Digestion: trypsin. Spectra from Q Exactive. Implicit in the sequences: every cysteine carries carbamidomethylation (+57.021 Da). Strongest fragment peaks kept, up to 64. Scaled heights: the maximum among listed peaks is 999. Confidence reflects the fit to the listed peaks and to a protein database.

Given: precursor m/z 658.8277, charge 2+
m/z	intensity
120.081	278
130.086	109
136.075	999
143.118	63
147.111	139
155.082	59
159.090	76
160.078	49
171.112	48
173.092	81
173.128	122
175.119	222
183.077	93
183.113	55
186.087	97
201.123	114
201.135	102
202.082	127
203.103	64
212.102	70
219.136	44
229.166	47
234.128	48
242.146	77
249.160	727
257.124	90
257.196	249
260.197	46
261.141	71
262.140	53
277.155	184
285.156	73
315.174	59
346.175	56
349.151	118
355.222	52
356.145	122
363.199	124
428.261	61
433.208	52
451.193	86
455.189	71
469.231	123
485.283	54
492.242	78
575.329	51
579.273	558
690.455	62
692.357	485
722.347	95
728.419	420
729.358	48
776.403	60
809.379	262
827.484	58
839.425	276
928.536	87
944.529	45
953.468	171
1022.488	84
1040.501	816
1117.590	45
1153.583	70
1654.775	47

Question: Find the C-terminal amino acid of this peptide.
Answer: Arginine (R)

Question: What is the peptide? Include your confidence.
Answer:
#1 YLSNFISETSR | 0.99

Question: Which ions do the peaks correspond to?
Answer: 136.075 immonium Y; 1040.501 y9+; 249.160 a2+; 579.273 y5+; 692.357 y6+; 120.081 immonium F; 839.425 y7+; 175.119 y1+; 277.155 b2+; 953.468 y8+; 202.082 internal SN; 363.199 y3+; 173.128 internal LS-CO; 349.151 internal SNF; 201.123 internal LS; 1022.488 y9-H2O+; 492.242 y4+; 1153.583 y10+; 346.175 b3-H2O+; 183.113 internal LS-H2O

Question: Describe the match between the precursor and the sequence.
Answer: Expected m/z 658.8277; deviation 0.0 ppm.

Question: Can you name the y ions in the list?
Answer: y1, y3, y4, y5, y6, y7, y8, y9 and y10.